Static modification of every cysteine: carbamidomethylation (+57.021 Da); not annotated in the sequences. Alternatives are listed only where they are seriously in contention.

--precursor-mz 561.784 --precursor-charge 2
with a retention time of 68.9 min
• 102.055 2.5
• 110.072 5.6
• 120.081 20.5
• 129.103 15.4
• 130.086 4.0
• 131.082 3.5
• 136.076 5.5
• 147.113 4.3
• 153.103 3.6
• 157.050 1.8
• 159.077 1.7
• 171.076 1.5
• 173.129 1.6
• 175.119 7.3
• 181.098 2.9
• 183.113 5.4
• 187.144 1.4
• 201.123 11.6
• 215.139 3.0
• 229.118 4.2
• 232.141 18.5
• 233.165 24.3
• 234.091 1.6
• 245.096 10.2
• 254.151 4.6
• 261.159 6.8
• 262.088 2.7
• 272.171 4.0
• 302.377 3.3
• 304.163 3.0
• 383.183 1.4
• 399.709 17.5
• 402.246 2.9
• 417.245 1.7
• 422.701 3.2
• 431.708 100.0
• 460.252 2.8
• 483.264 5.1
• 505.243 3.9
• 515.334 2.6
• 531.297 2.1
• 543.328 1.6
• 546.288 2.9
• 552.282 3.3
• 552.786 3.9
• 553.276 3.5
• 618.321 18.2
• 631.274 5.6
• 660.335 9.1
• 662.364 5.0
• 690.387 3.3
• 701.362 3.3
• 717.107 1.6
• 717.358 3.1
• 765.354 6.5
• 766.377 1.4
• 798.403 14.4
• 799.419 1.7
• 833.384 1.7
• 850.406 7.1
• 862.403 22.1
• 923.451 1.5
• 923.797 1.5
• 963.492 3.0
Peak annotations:
175.12: y1+
232.14: y2+
460.25: y4+
618.32: y6+
765.35: y7+
383.18: y7++
862.40: y8+
431.71: y8++
261.16: b2+
505.24: b4+
701.36: y7-CH4SO+
399.71: y8-CH4SO++
422.70: y8-H2O++
233.17: a2+
552.79: p-H2O++
553.28: p-NH3++
131.08: SA-CO internal
159.08: SA internal
201.12: LD-CO internal
229.12: LD internal
245.10: PM(+15.99) internal
631.27: PM(+15.99)SALD internal
120.08: immonium F
Leading candidate: LFPM(+15.99)SALDGR
Posterior probability: 0.99
Mods: oxidation on M4
Elemental formula: C49H79N13O15S
Monoisotopic mass: 1121.5539 Da
Share of listed intensity explained: 66%
Bond coverage: 6 of 9
Neutral mass: 1121.553 Da
Order taken from the database: L1-F2, S5-A6, L7-D8

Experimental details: The sample analysed here came from Homo sapiens. Conditions of this sample: material: cultured breast cancer cells. The proteins had been digested by trypsin. MS/MS fragmentation: HCD.